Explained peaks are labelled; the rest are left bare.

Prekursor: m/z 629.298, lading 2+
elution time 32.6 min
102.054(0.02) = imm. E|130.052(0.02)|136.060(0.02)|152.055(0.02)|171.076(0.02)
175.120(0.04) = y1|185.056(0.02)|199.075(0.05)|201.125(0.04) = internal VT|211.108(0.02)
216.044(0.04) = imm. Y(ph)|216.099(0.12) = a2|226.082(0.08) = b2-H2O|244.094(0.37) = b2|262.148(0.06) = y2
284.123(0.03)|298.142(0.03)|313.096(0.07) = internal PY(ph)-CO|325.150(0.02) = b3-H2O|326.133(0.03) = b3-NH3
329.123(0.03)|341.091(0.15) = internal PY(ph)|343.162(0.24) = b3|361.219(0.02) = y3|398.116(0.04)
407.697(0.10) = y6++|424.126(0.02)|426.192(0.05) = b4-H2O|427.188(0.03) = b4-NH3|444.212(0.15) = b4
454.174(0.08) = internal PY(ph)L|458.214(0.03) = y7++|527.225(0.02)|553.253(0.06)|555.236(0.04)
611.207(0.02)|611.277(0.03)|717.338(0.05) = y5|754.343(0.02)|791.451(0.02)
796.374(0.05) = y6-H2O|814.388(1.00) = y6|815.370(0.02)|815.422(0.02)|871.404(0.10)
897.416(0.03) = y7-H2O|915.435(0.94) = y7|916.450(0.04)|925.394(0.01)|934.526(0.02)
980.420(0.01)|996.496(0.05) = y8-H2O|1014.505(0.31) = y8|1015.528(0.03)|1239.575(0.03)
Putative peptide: NEVTPY(ph)LVSR, 0.99
Formula: C52H85N14O20P; Calculated monoisotopic mass: 1256.5802 Da; Explained intensity: 84%; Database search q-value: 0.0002; Observed mass: 1256.581 Da

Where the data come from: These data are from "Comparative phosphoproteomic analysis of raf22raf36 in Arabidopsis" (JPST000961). The material is from Arabidopsis thaliana. The peptides result from digestion with trypsin. The measurements were made on TripleTOF 5600.